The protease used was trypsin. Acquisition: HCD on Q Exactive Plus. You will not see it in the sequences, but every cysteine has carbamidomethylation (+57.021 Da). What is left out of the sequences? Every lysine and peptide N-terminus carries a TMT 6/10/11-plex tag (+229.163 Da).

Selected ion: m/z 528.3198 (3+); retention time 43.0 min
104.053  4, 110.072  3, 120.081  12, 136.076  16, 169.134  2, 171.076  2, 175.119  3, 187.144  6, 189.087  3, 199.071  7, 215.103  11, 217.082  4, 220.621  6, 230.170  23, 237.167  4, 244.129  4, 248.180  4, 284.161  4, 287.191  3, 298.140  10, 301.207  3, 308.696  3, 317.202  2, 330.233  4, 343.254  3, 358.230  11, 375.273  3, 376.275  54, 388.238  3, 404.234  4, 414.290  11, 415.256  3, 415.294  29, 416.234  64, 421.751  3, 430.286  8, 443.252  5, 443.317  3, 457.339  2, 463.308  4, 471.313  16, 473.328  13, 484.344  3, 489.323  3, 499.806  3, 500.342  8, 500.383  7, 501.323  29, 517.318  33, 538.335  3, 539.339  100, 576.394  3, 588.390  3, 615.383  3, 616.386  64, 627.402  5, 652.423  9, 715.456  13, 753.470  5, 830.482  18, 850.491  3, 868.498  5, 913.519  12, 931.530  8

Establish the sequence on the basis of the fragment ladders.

Precursor m/z = 528.3198, charge = 3+, neutral mass = 1581.938 Da.

Reading the y ions from the C-terminus, with water plus a proton (19.018) as the start:
y1 376.275: +357.257 = K(+229.16)
y2 539.339: +163.064 = Y
y3 652.423: +113.084 = L/I
y4 753.470: +101.047 = T
y5 868.498: +115.028 = D
Final y -> MH+: 714.45 = residues not identified by this step

For the b series, read from the N-terminus and start from a proton (1.007):
b1 317.202: +316.195 = S with the terminal +229.16
b2 404.234: +87.032 = S
b3 517.318: +113.084 = L/I
b4 616.386: +99.068 = V
b5 715.456: +99.070 = V
b6 830.482: +115.026 = D
b7 931.530: +101.048 = T
What remains between the final b ion and the whole peptide (MH+, less water)? 633.40 = residues not identified by this step

Sequence matched: SSLVVDTLYK (theoretical mass 1581.938 Da). Caveat: nothing in these steps tells L from I.

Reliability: secure, 99%
Matched peaks:
539.339	y2
616.386	b4
376.275	y1
517.318	b3
230.170	cleaved tag
830.482	b6
136.076	imm. Y
715.456	b5
913.519	b7-H2O
215.103	VD internal
652.423	y3
931.530	b7
199.071	DT-H2O internal
868.498	y5
753.470	y4
404.234	b2
217.082	DT internal
489.323	a3
189.087	DT-CO internal
588.390	a4
850.491	y5-H2O
317.202	b1